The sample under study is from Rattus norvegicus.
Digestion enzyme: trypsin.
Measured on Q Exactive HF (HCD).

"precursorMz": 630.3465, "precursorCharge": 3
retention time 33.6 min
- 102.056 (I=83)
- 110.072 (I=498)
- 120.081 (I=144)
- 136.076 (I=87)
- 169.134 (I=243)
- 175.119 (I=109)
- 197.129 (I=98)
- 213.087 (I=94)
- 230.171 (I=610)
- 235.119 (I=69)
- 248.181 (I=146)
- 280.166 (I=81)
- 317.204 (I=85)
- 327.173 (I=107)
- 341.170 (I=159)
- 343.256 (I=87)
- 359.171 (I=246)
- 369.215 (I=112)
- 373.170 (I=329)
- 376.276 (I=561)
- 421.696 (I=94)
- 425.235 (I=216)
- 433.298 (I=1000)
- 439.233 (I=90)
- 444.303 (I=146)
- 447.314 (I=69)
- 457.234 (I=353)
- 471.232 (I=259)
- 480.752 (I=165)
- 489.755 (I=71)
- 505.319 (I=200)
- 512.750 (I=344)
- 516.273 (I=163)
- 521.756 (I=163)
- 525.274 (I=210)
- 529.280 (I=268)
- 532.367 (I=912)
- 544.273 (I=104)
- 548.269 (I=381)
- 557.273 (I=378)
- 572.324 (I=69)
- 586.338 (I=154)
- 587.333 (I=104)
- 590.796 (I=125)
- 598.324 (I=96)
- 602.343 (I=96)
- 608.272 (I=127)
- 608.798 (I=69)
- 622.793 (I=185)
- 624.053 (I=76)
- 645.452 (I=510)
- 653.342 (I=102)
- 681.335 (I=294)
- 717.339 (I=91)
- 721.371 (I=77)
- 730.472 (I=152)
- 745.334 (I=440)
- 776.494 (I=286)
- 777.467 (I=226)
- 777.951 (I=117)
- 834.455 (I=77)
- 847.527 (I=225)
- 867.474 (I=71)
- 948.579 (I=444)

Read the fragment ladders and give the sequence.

A precursor at m/z 630.3465 with charge 3+ means a neutral mass of 1888.018 Da.

y ladder (C-terminus first), start = water + proton (19.018):
y1 376.276: +357.258 = K(+229.16)
y2 433.298: +57.022 = G
y3 532.367: +99.069 = V
y4 645.452: +113.085 = L/I
y5 776.494: +131.042 = M
y6 847.527: +71.033 = A
y7 948.579: +101.052 = T
MH+ minus the last y ion: 940.45 = an unresolved gap

b-ion ladder, read starting at the N-terminus, from a single proton (1.007):
b? 608.272: +607.265 = an unresolved gap
b? 745.334: +137.062 = H

Across the two ladders, b 745.334 to the complement of y 948.579: 196.12 = perhaps P + V (order unknown)

So far the sequence reads <607.265>H<196.12>TAMLVGK(+229.16), with masses in place of the unread parts. Any L could be I.

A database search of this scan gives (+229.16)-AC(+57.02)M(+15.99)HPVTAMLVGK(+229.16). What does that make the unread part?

607.265 Da is (+229.16)-AC(+57.02)M(+15.99), whose residues add up to 607.266.
196.12 Da is PV, whose residues add up to 196.121.
Peptide mass: 1888.014 Da (calculated).

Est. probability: 99%
Peak labels:
376.276 y1
433.298 y2
532.367 y3
645.452 y4
776.494 y5
847.527 y6
948.579 y7
608.272 b3
745.334 b4
373.170 b4(2+)
421.696 b5(2+)
471.232 b6(2+)
521.756 b7(2+)
557.273 b8(2+)
622.793 b9(2+)
544.273 b3-CH4SO
681.335 b4-CH4SO
512.750 b7-H2O(2+)
548.269 b8-H2O(2+)
717.339 a4
169.134 internal PV-CO
197.129 internal PV
235.119 internal HP
369.215 internal PVTA
110.072 immonium H
230.171 tag ion